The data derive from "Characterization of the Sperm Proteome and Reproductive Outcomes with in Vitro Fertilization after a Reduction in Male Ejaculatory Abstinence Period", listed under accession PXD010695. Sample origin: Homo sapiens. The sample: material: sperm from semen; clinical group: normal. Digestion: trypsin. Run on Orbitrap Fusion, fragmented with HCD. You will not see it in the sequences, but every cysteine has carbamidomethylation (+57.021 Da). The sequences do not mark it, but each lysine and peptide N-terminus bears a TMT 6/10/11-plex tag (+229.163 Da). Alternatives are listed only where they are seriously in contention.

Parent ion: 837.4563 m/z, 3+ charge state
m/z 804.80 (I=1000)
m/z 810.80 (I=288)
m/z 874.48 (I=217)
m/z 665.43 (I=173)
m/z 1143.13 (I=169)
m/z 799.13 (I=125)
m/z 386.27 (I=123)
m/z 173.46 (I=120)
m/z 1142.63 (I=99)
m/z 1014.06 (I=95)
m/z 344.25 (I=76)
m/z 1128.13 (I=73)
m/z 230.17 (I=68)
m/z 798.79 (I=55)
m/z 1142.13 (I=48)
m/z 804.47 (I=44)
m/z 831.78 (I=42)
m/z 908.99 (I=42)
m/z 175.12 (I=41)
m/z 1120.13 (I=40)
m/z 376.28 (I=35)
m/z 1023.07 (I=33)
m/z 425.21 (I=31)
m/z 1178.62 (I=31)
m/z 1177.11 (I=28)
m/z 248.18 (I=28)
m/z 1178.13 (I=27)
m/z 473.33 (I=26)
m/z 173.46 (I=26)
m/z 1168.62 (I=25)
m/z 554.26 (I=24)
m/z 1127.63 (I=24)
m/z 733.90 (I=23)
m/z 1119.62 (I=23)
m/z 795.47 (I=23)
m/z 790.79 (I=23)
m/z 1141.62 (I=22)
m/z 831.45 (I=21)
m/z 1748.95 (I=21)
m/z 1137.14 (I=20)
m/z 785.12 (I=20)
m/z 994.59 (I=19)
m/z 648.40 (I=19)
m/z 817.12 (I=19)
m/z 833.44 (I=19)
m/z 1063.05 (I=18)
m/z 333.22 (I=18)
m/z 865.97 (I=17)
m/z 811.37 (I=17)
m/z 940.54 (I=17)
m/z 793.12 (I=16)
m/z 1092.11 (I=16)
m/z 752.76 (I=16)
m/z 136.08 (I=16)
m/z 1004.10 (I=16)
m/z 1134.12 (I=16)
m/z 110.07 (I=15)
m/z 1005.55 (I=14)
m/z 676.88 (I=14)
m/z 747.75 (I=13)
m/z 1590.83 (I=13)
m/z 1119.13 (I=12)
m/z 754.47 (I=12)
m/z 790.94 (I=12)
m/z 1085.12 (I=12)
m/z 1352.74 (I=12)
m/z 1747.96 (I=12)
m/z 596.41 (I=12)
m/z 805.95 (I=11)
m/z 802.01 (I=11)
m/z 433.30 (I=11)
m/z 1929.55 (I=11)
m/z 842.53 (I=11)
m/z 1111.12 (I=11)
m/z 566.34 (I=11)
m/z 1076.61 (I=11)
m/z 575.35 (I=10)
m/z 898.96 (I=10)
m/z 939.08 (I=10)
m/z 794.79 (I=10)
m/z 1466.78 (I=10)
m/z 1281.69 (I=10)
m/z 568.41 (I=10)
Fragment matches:
y1 175.12
y3 425.21
y4 554.26
y6 811.37
y7 1168.62
y8 1281.69
y9 1352.74
y9^2+ 676.88
y10 1466.78
y10^2+ 733.90
y13 1747.96
y13^2+ 874.48
y16^2+ 1063.05
b1 386.27
b3 596.41
y13-NH3^2+ 865.97
y14-H3PO4^2+ 908.99
y16-H3PO4^2+ 1014.06
b4-H3PO4 665.43
b4-H3PO4^2+ 333.22
b9-H3PO4^2+ 566.34
b14-H3PO4^2+ 994.59
a3 568.41
parent-H3PO4^3+ 804.80
parent-H2O^3+ 831.45
parent-NH3^3+ 831.78
immonium Y 136.08
cleaved tag 230.17
y13 M+1 1748.95
Best match: RPLS[+79.9663]PALNALKQEEYSR
Match confidence: very high
Lower-ranked matches: none close
Chemical formula: C102[13C]8H183N28[15N]2O34P; Mass error: +0.4 ppm; Share of listed intensity explained: 53%; Cleavages seen: 11 of 16; Order taken from the database: P2-L3, P5-L7, Q12-E13, Y15-S16